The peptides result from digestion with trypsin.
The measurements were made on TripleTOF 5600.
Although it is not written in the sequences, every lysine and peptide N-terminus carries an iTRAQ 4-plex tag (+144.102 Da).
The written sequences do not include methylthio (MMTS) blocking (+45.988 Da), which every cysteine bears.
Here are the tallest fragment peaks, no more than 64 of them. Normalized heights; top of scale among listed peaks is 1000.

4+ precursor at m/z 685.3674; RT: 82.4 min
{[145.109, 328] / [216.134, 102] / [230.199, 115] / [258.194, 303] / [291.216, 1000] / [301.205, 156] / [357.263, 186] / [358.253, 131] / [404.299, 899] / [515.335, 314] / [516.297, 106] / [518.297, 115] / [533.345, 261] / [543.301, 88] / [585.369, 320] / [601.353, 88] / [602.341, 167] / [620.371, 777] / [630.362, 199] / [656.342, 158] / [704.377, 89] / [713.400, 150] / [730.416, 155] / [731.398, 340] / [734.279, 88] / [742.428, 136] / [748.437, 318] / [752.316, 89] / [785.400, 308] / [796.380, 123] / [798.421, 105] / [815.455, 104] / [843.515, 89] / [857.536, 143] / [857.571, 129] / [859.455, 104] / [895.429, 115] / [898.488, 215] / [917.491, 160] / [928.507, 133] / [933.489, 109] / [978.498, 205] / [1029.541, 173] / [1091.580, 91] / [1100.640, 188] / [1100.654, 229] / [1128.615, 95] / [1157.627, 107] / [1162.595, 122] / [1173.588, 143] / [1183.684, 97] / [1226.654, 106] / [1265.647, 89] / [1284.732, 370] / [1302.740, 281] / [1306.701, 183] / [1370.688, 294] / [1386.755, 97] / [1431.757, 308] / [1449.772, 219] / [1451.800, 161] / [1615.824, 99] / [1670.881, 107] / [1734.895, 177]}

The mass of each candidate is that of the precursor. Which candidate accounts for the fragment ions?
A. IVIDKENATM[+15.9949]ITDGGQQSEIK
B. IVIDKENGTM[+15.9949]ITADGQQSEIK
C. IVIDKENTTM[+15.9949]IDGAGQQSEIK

Chosen: C (IVIDKENTTM[+15.9949]IDGAGQQSEIK). Count the b and y ions that match: 10 for A, 10 for B and 14 for C.

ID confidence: firm
Fragment matches:
whole tag 145.109
a1 230.199
b1 258.194
y1 291.216
b2 357.263
y2 404.299
y3-H2O 515.335
y3 533.345
b4 585.369
b8^2+ 601.353
y4 620.371
internal IDKE 630.362
y5-H2O 730.416
y5-NH3 731.398
y5 748.437
b5 857.571
y6-NH3 859.455
b7 1100.654
b8-H2O 1183.684
b9-H2O 1284.732
b9 1302.740
b10-H2O 1431.757
b10 1449.772
b13 1734.895